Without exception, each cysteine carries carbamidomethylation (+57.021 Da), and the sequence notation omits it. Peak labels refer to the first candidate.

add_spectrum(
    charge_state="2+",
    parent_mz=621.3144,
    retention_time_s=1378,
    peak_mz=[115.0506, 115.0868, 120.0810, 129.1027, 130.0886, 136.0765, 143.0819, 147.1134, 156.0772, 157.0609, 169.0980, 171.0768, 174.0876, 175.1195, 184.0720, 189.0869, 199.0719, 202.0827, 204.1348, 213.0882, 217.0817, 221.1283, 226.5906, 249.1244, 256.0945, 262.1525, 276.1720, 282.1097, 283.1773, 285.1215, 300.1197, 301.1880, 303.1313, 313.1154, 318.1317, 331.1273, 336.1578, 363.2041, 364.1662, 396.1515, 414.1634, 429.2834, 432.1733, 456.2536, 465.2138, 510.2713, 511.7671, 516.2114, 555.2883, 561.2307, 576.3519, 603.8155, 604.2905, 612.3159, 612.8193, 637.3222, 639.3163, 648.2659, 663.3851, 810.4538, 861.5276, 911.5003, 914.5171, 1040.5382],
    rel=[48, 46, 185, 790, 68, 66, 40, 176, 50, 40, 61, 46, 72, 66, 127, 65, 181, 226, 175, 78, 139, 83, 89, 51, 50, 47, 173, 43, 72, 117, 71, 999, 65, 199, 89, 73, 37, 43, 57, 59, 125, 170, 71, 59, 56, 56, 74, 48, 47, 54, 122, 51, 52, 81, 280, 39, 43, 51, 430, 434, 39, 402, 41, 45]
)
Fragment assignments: y1 +K at 147.1134 | y2 +G at 204.1348 | y3 +P at 301.1880 | y4 +K at 429.2834 | y5 +F at 576.3519 | y6 +S at 663.3851 | y7 +F at 810.4538 | y8 +T at 911.5003 | y8^2 at 456.2536 | y9 +E at 1040.5382 | b2 +GG at 115.0506 | b3 +S at 202.0827 | b4 +E at 331.1273 | b5 +T at 432.1733 | y1-H2O at 129.1027 | y1-NH3 at 130.0886 | y3-H2O at 283.1773 | y9-H2O^2 at 511.7671 | y10-H2O^2 at 555.2883 | b3-H2O at 184.0720 | b4-H2O at 313.1154 | b5-H2O at 414.1634 | b6-H2O at 561.2307 | b7-H2O at 648.2659 | a3 at 174.0876 | a4 at 303.1313 | int SE-CO at 189.0869 | int SE-H2O at 199.0719 | int SE at 217.0817 | int TF-CO at 221.1283 | int TF at 249.1244 | int FK at 276.1720 | int SET-H2O at 300.1197 | int SET at 318.1317 | int TFS at 336.1578 | int SFK at 363.2041 | int FSFK at 510.2713 | imm F at 120.0810
ID: GGSETFSFKPGK - 99%
Chemical formula: C56H84N14O18 | Share of listed intensity explained: 79% | Cleavages seen: 10 of 11 | Source protein: Oxygen-evolving enhancer protein 1-1, chloroplastic (PSBO1, P23321) | Protein positions: 119-130 | Precursor neutral mass: 1240.614 Da | Order taken from the database: none

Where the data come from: Sampled organism(s): Arabidopsis thaliana. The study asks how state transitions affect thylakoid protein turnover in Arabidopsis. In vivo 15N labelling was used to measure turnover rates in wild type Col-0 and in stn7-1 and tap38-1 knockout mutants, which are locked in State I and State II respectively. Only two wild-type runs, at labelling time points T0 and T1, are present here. Sample conditions: strain: Col-0; genotype: wild type; treatment: 15N metabolic labelling. Digestion was done with trypsin. Instrument and fragmentation method: Orbitrap Exploris 240, HCD.